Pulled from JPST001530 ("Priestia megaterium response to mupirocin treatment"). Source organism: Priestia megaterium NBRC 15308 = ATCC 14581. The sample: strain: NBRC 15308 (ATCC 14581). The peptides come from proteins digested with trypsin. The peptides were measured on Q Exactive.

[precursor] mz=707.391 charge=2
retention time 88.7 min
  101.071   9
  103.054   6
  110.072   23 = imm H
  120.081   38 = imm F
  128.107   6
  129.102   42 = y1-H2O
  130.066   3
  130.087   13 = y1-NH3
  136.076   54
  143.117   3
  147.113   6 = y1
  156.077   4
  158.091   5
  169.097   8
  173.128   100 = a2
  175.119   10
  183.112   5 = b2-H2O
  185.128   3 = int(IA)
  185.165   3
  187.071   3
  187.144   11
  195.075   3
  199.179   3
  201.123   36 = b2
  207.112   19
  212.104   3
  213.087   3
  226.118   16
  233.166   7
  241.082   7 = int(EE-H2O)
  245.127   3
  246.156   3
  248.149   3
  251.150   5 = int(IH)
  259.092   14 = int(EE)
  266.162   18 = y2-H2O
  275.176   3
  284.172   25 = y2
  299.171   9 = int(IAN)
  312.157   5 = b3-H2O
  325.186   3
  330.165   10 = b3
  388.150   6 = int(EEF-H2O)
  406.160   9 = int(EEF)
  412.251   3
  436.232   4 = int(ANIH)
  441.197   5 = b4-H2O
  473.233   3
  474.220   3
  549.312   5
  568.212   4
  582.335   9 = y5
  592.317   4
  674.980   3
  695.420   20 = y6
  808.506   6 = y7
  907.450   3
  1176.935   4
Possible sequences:
1. SLEEFIIANIHK, probability 99%
Share of listed intensity explained: 65%
Source protein: Putative alp7A (BG04_366, A0A0B6APL8)
Species: Priestia megaterium
Measured neutral mass: 1412.767 Da
Order not shown by the fragments: S1-L2, E4-F5, A8-I10